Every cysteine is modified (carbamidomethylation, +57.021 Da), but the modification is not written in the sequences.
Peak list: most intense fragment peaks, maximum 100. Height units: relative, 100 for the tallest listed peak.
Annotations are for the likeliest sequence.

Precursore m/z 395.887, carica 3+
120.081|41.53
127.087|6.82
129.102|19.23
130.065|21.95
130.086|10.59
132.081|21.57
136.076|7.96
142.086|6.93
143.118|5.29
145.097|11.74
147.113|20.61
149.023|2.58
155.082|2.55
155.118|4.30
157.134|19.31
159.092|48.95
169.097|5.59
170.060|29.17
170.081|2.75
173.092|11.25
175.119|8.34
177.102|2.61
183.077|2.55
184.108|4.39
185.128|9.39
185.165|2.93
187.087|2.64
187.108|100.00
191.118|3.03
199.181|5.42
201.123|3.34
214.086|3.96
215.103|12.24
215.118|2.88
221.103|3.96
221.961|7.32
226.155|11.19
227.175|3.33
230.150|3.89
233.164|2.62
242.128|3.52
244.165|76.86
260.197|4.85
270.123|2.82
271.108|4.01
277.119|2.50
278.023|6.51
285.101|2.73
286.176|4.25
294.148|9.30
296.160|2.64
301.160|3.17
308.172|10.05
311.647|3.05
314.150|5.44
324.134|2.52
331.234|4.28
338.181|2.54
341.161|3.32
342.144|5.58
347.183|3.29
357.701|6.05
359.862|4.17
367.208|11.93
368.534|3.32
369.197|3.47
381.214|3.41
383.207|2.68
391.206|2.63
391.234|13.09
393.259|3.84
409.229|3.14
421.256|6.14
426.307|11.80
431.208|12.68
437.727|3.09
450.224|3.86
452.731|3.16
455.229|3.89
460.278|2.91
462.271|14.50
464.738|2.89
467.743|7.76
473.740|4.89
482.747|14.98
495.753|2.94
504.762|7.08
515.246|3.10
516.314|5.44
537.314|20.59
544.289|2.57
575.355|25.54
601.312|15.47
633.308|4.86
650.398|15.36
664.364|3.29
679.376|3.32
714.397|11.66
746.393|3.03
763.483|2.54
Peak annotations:
129.10 y_1-H2O
130.09 y_1-NH3
147.11 y_1
159.09 immonium W
230.15 y_2-CH4SO
270.12 b_2-H2O
277.12 y_2-NH3
294.15 y_2
301.16 y_5^2
341.16 b_3-H2O
357.70 y_6^2
367.21 y_3-CH4SO
431.21 y_3
537.31 y_5-CH4SO
544.29 y_4
601.31 y_5
650.40 y_6-CH4SO
714.40 y_6
763.48 y_7-CH4SO
Proposed sequence: WTAILGLHM[Oxidation]K, 99%
Modifications: oxidation on M9 | Explained intensity: 24% | Neutral mass: 1184.639 Da | Order taken from the database: W1-I4
Looks chimeric with: KLLAPGFEAIK (3+, m/z 396.24): y_2 260.20, y_3 331.23, b_4 426.31, y_4 460.28, y_6 664.36

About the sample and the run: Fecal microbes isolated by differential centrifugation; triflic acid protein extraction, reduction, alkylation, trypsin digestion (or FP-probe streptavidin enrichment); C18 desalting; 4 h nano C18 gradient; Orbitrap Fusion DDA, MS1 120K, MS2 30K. Experimental condition: organism: human gut microbiota; material: fecal microbes (stool). Cleaved with trypsin. These are HCD spectra acquired on Orbitrap Fusion.